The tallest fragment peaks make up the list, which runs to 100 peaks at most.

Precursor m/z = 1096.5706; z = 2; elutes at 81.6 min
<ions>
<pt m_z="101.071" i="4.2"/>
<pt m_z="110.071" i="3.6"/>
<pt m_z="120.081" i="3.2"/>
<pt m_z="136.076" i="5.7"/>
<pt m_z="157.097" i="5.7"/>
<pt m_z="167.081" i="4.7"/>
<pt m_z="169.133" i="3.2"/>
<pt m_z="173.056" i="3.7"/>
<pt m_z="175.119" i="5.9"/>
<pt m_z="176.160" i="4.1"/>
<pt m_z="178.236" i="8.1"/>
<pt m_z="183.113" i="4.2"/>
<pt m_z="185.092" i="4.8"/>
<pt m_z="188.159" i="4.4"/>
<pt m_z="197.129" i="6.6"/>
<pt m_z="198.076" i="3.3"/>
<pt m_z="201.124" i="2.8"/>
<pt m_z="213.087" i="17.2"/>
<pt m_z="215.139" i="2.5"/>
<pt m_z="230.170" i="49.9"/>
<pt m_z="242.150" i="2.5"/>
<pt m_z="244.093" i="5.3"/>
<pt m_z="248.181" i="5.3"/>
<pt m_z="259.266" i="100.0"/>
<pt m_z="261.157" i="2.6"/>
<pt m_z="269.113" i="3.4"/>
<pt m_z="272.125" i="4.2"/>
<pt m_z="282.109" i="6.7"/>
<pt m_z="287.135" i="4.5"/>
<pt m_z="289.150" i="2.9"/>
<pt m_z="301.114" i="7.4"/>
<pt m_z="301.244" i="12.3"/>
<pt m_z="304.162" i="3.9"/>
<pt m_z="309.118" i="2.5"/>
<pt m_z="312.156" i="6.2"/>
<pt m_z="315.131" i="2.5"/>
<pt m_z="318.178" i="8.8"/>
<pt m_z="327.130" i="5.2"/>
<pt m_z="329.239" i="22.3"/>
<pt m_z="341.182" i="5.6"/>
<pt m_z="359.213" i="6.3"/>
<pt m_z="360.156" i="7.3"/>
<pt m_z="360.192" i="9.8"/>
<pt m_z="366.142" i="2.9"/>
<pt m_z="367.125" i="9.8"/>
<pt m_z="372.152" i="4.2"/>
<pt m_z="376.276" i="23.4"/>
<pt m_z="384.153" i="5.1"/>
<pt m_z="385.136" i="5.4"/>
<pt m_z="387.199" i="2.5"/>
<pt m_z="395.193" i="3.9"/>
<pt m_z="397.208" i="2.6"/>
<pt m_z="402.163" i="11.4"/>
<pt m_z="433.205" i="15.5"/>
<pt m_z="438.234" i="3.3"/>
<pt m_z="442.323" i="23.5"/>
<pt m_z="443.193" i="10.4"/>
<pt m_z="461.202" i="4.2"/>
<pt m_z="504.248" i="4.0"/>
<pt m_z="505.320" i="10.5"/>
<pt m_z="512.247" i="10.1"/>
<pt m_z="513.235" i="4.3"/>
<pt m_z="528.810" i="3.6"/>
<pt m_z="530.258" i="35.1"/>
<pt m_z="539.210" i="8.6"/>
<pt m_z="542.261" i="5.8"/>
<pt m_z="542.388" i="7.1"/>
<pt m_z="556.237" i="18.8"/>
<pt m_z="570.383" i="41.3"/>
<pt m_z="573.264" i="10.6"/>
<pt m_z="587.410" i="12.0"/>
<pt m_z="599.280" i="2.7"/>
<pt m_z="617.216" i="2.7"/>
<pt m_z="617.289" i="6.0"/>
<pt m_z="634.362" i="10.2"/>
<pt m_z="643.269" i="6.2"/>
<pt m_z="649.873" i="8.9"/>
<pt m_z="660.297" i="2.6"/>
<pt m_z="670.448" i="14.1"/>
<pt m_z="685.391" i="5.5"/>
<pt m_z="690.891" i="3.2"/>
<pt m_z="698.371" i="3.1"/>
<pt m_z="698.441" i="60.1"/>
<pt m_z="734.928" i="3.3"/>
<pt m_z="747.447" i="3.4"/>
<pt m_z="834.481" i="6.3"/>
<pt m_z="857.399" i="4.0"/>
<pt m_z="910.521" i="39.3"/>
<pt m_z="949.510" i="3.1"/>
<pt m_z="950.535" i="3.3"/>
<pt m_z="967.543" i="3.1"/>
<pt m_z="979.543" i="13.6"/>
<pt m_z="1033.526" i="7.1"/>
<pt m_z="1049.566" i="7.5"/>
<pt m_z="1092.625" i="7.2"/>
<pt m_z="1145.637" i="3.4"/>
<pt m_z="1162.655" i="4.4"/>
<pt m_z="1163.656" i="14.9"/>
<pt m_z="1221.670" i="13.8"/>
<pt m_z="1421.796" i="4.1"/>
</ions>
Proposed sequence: VGDQAPDFTVLTNSLEEK(tmt) (65%)
Measured neutral mass: 2191.127 Da
Peaks accounted for: Imm-Q at 101.07, Imm-F at 120.08, b2+ at 157.10, intact tag at 230.17, b3+ at 272.13, y1+ at 376.28, y2+ at 505.32, y3+ at 634.36, y4+ at 747.45, y5+ at 834.48, y7+ at 1049.57, y8-NH3+ at 1145.64, y8+ at 1162.66

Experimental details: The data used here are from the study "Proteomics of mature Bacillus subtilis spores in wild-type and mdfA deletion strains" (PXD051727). This one is from Bacillus subtilis PY79. Sample conditions: strain: PY79; material: mature spores; extract: high pH reversed-phase peptide fraction; fraction: 2. For digestion, trypsin was used. Run on Orbitrap Fusion.